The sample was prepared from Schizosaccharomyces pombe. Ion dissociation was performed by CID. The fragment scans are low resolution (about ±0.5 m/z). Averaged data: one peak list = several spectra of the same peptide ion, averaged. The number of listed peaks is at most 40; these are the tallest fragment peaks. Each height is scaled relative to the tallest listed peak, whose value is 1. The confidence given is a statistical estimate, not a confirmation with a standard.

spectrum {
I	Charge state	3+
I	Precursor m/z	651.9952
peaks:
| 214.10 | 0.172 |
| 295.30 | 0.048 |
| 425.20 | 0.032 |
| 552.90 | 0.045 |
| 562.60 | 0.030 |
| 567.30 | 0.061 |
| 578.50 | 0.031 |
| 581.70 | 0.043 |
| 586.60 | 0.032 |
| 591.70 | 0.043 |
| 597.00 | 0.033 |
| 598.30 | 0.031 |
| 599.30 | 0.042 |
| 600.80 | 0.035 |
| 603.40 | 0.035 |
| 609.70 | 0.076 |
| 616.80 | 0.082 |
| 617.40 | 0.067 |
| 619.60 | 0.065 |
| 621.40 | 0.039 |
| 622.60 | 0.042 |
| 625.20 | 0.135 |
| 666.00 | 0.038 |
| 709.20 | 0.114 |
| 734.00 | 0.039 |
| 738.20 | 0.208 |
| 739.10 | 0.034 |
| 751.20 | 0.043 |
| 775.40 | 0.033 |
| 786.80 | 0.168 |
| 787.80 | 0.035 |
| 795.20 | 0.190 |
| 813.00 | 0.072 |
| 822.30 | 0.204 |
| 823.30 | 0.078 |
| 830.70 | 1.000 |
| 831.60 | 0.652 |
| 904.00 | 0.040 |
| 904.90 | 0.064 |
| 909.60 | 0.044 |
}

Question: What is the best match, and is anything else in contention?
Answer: FM[Oxidation]ANGSILSNQVNHHLR
Posterior probability: 0.99

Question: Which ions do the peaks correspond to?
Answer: [(295.30, "b2"), (425.20, "y3"), (552.90, "y9^2+"), (666.00, "y11^2+"), (709.20, "y12^2+ or a7"), (738.20, "y13^2+"), (775.40, "y6"), (795.20, "y14^2+"), (830.70, "y15^2+"), (904.00, "y16^2+")]

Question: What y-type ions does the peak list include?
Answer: y3, y6, y9, y11, y13, y14, y15 and y16.